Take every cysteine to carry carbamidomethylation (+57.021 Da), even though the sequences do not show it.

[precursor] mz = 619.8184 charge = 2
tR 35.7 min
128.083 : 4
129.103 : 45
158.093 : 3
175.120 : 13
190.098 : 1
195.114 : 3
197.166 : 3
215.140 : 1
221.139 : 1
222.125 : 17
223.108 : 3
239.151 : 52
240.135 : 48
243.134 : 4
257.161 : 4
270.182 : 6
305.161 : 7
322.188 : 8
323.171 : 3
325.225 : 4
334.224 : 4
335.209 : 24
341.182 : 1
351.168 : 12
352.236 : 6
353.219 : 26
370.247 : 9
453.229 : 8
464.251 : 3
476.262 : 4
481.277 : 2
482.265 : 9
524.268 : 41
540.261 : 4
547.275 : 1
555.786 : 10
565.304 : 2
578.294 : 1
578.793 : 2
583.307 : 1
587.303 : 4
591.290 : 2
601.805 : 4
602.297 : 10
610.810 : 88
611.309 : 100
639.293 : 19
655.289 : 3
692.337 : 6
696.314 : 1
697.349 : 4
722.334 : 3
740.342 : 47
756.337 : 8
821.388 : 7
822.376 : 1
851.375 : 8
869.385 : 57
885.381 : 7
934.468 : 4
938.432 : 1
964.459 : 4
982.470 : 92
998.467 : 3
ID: QKLETDAMFR (0.99)
Modifications: none
Calculated mass: 1237.6125 Da
Error: +7.9 ppm
Share of listed intensity explained: 76%
Backbone bonds with an ion: 9 of 9
Protein match: Probable splicing factor YJU2B (YJU2B, P13994)
Precursor neutral mass: 1237.622 Da
Stretches of unproven order: none
Annotation:
mz,ion
158.093,y1-NH3
175.120,y1
215.140,internal LE-CO
239.151,b2-H2O
240.135,b2-NH3
243.134,internal LE
257.161,b2
305.161,y2-NH3
322.188,y2
352.236,b3-H2O
353.219,b3-NH3
370.247,b3
453.229,y3
481.277,b4-H2O
482.265,b4-NH3
524.268,y4
547.275,y9-NH3 2+
555.786,y9 2+
583.307,b5-NH3
610.810,parent-H2O 2+
611.309,parent-H2O 2+ isotope
639.293,y5
697.349,b6-H2O
722.334,y6-H2O
740.342,y6
851.375,y7-H2O
869.385,y7
964.459,y8-H2O
982.470,y8

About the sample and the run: Taxonomy: Homo sapiens. Digestion: trypsin. The peptide ions were fragmented by HCD.